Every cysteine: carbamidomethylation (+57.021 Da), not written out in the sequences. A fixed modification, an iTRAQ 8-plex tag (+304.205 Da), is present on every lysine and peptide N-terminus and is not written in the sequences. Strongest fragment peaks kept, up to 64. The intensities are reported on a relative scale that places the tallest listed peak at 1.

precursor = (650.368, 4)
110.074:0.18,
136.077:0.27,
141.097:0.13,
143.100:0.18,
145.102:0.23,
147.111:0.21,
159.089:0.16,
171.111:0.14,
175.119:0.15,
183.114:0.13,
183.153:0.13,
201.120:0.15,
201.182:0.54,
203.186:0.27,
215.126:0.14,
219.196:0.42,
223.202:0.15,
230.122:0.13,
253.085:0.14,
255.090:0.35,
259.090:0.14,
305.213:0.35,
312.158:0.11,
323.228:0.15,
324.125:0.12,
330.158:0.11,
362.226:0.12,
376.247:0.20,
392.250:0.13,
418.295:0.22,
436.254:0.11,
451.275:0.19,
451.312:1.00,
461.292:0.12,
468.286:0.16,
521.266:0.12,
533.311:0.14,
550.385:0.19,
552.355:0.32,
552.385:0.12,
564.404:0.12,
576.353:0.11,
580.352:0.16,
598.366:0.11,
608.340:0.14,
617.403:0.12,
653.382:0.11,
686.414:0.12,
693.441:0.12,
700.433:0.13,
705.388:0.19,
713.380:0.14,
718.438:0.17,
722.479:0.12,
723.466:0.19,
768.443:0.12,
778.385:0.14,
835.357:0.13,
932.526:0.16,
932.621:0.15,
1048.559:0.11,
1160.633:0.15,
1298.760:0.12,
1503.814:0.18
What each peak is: 451.312 = y1 | 552.355 = y2 | 722.479 = y4 | 932.621 = y6 | 376.247 = b1 | 617.403 = b4 | 718.438 = b5 | 932.526 = b7 | 1160.633 = b9 | 700.433 = b5-H2O
Likeliest peptide: ALAGTVDIDFETEPIGITK
Probability correct: 99%
PTMs: only the fixed ones
Chemical formula: C103[13C]14H192N26[15N]2O37
Calculated monoisotopic mass: 2597.4414 Da
Explained intensity: 22%
Bond coverage: 9 of 18
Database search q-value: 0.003
Organism: Arachis hypogaea
Precursor neutral mass: 2597.443 Da
Specificity: one end was not made by the enzyme
Order not fixed by the main ion series: L2-G4, V6-D7, I8-D9, F10-E13, P14-I15, G16-I17

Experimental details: This one is from Arachis hypogaea. Sample conditions: run type: fraction series; material: shell; extract: high-pH reversed-phase peptide fraction; itraq channels: mixed treatment conditions. The digest was prepared with trypsin. The data come from TripleTOF 5600.